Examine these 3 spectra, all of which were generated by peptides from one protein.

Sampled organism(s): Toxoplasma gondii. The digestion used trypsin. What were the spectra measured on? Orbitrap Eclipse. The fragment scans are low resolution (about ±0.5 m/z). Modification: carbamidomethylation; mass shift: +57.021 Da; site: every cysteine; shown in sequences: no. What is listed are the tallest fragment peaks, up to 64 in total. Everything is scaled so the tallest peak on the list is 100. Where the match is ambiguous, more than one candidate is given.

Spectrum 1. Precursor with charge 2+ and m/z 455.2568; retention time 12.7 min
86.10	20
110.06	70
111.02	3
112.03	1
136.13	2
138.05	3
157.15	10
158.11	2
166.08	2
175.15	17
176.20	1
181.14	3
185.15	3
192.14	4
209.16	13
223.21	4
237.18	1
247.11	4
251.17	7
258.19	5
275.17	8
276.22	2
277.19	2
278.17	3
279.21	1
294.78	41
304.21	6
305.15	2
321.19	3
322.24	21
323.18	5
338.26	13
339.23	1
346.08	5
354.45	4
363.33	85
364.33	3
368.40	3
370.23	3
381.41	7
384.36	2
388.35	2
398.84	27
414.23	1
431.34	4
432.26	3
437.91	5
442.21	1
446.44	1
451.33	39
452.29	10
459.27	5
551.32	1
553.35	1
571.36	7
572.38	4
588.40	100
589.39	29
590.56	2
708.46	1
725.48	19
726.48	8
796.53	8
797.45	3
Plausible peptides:
1) LAHHIYR 99%
Fragment assignments: 110.06 Imm-H, 136.13 Imm-Y, 157.15 a2 or y1-H2O, 175.15 y1, 185.15 b2, 294.78 y4++, 304.21 b3-H2O, 321.19 y2-NH3, 322.24 b3, 338.26 y2, 363.33 y5++, 398.84 y6++, 431.34 a4, 451.33 y3, 452.29 y3 isotope, 459.27 b4, 571.36 y4-NH3, 572.38 b5, 588.40 y4, 589.39 y4 isotope, 725.48 y5, 726.48 y5 isotope, 796.53 y6, 797.45 y6 isotope

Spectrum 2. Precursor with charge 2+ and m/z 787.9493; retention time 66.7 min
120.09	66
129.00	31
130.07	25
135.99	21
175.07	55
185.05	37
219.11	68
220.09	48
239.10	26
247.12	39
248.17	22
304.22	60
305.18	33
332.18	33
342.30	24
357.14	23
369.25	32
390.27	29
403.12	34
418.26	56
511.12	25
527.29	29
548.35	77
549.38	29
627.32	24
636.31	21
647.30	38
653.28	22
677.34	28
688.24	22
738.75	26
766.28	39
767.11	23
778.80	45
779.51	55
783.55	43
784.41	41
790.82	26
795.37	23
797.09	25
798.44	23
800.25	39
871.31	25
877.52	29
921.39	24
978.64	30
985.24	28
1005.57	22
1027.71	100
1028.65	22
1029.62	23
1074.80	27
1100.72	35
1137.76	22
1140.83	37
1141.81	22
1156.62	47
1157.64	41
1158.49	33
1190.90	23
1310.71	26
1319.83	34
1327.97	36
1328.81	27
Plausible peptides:
1) VREVLTSLELPYR 99%
Fragment assignments: 135.99 Imm-Y, 175.07 y1, 239.10 b2-NH3, 357.14 a3, 548.35 y4, 549.38 y4 isotope, 677.34 y5, 738.75 y12++, 778.80 prec-H2O++, 877.52 y7, 978.64 y8, 1027.71 b9, 1028.65 b9 isotope, 1140.83 b10, 1141.81 b10 isotope, 1190.90 y10, 1319.83 y11

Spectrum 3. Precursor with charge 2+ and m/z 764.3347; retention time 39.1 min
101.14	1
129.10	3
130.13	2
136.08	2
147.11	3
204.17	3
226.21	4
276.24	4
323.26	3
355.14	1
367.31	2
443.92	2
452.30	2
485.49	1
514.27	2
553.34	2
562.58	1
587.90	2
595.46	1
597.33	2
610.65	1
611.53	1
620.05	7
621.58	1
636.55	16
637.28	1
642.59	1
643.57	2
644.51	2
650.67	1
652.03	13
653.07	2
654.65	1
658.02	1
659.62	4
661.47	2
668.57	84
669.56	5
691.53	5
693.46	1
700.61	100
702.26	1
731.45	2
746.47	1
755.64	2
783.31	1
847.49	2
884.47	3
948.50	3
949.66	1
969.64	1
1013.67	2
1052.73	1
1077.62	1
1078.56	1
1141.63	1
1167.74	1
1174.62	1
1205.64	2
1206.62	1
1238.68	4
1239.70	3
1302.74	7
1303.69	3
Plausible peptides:
1) GAPPQETWM(+15.99)M(+15.99)YGK 99%
Fragment assignments: 129.10 b2, 136.08 Imm-Y, 147.11 y1, 204.17 y2, 226.21 b3, 323.26 b4, 367.31 y3, 514.27 y4, 652.03 y10++, 700.61 y11++, 755.64 prec-H2O++, 948.50 y7, 949.66 y7 isotope, 1302.74 y10, 1303.69 y10 isotope

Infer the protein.
Glutathione s-transferase, n-terminal domain containing protein (TGME49_306030, A0A125YIG5).

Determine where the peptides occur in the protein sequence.
LAHHIYR (3-9), VREVLTSLELPYR (234-246), GAPPQETWMMYGK (316-328).

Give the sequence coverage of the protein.
The coverage comes to 33 of 333 residues, or 10%.